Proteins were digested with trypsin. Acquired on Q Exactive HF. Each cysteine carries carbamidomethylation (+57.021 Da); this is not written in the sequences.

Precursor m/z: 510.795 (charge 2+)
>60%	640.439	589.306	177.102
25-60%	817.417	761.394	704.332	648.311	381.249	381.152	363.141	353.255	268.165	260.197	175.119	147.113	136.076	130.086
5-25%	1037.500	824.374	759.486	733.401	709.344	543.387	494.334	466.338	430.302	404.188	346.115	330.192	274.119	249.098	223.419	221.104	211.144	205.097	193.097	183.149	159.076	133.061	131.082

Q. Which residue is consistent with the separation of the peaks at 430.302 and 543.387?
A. Subtraction gives 113.085, which matches the residue mass of leucine or isoleucine (L/I) (113.084).

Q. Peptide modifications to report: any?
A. None to report.

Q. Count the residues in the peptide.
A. 9 amino acid residues.

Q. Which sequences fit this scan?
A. DQHPLGILK
Est. probability: 0.99

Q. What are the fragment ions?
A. 147.11 is y1, 260.20 is y2, 430.30 is y4, 543.39 is y5, 640.44 is y6, 381.15 is b3, 648.31 is b6, 761.39 is b7, 130.09 is y1-NH3, 363.14 is b3-H2O, 733.40 is a7, 268.17 is PLG internal, 381.25 is PLGI internal, 494.33 is PLGIL internal
Looks chimeric with: GFSAEGYIDGKNDR, charge 3, m/z 510.24; its peaks: 175.12 is y1, 205.10 is b2, 404.19 is y3, 589.31 is y5, 704.33 is y6, 817.42 is y7, 1037.50 is y9